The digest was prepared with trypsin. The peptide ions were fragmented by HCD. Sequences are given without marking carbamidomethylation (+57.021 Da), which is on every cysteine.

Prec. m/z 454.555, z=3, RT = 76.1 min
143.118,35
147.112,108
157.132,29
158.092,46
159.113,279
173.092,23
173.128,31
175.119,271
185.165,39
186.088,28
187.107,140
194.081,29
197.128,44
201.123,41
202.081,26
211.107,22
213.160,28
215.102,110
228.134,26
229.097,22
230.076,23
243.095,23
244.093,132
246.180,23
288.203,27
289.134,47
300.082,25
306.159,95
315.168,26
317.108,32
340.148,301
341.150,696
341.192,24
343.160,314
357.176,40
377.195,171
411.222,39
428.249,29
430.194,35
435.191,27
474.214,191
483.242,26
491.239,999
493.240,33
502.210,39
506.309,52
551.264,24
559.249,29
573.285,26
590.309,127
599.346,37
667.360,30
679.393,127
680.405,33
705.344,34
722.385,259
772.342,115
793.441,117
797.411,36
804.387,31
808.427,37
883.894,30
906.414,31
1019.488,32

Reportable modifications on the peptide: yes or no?
Negative.

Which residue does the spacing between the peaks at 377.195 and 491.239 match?
A gap of 114.044 fits asparagine (N), residue mass 114.043.

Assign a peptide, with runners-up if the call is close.
VDQLSNDVNAMR
Reliability: secure, 99%

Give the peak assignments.
158.09 -> y1-17, 173.13 -> internal LS-28, 175.12 -> y1, 186.09 -> internal NA, 187.11 -> a2, 201.12 -> internal LS, 202.08 -> internal SN, 215.10 -> b2, 230.08 -> internal ND, 244.09 -> internal DQ, 289.13 -> y2-17, 306.16 -> y2, 315.17 -> a3, 317.11 -> internal SND, 343.16 -> b3, 357.18 -> internal DQL, 377.20 -> y3, 430.19 -> internal LSND, 474.21 -> y4-17, 491.24 -> y4, 573.29 -> y5-17, 590.31 -> y5, 705.34 -> y6, 772.34 -> b7, 906.41 -> y8, 1019.49 -> y9

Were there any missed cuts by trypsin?
The peptide contains none.